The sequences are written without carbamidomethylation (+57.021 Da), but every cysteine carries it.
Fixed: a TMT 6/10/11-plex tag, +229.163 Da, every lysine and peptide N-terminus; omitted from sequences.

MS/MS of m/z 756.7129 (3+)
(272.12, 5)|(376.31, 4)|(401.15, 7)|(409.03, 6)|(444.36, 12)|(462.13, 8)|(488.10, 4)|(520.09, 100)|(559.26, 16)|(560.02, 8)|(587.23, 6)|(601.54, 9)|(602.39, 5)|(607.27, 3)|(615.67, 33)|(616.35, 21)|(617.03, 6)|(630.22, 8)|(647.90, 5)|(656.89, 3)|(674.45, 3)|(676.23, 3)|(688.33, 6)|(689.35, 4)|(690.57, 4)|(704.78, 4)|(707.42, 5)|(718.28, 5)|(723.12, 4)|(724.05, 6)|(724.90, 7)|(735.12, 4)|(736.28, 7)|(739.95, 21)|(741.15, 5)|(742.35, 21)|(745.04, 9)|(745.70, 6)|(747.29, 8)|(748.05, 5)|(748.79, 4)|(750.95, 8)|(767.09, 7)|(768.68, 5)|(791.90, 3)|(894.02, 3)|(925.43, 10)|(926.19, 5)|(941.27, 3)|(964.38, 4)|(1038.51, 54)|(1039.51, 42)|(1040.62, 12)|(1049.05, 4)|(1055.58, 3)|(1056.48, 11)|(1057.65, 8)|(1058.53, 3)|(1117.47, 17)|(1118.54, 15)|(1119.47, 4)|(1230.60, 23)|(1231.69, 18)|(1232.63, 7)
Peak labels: 272.12 [y(2)+] | 401.15 [y(3)+] | 587.23 [y(4)+] | 688.33 [y(5)+] | 1038.51 [y(9)+] | 520.09 [y(9)++] | 462.13 [b(2)+] | 630.22 [b(4)+] | 1117.47 [b(9)+] | 1230.60 [b(10)+] | 615.67 [b(10)++] | 742.35 [b(5)-NH3+] | 925.43 [b(16)-H2O++] | 444.36 [b(7)++ or b(2)-H2O+] | 559.26 [b(3)+ or b(9)++] | 1039.51 [y(9)+ isotope] | 1118.54 [b(9)+ isotope] | 1231.69 [b(10)+ isotope]
Possible identities:
  TMPAEGADDIPGPVTWEPR (confidence 99%)
Elemental formula: C97[13C]4H155N24[15N]O32S
Theoretical neutral mass: 2267.1095 Da
Share of listed intensity explained: 59%
Backbone bonds with an ion: 8 of 18
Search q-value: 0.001
Protein's organism: Homo sapiens
Measured neutral mass: 2267.117 Da
Stretches of unproven order: T1-M2, P3-A4, E5-D9, P11-V14, P18-R19

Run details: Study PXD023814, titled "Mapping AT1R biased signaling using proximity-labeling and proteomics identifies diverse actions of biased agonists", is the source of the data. Taxon: Homo sapiens. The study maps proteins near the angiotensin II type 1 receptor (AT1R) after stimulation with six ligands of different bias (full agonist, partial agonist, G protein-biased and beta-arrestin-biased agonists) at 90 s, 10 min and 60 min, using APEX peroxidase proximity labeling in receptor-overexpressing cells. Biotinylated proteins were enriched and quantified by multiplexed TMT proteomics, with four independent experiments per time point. Experimental condition: material: cells (streptavidin-enriched proximity-labeled proteins); genotype: doxycycline-inducible AT1R-APEX overexpression; extract: biotin-streptavidin enrichment; method: TMT multiplexed labeling, Orbitrap. Proteolysis was carried out with trypsin. Fragmentation used: CID. Fragment masses are of low resolution, good to about 0.5 m/z.